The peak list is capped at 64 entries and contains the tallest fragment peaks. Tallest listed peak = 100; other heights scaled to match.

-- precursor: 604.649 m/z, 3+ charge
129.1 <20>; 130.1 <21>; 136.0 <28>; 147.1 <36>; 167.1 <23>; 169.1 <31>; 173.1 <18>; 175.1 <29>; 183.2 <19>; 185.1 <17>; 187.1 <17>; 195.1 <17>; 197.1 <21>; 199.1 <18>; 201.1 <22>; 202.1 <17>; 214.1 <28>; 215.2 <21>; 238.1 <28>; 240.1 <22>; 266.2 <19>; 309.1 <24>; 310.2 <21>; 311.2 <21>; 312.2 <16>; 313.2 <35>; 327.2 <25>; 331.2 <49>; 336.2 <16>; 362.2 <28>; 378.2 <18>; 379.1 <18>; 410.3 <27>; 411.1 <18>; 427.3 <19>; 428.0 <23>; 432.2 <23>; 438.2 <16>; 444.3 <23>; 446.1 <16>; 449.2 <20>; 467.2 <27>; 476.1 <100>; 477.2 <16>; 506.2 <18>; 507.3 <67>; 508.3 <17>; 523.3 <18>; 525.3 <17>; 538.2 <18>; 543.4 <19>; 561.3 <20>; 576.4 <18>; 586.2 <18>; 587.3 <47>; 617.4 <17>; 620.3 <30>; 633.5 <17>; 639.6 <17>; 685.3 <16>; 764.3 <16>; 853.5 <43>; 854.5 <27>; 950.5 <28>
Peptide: S(ph)PAASAPSLPPAAAVLPSK [low] / SPAAS(ph)APSLPPAAAVLPSK [very low] / SPAASAPS(ph)LPPAAAVLPSK [very low]
Positional isomers that this scan does not fully resolve.
Protein's organism: Mus musculus
Precursor neutral mass: 1810.925 Da
Annotated peaks (best match):
mz,ion
129.1,y1-H2O
130.1,y1-NH3
147.1,y1
167.1,b2-H3PO4
238.1,b3-H3PO4
309.1,b4-H3PO4
313.2,y3-H2O
331.2,y3
336.2,b3
427.3,y9 2+ or y4-NH3
444.3,y4
476.1,y10 2+
525.3,y5-H2O
543.4,y5
853.5,y9
854.5,y9 isotope
950.5,y10

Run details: The material is from Mus musculus. For these measurements the instrument was Orbitrap Fusion Lumos. The fragment scans are low resolution (about ±0.5 m/z).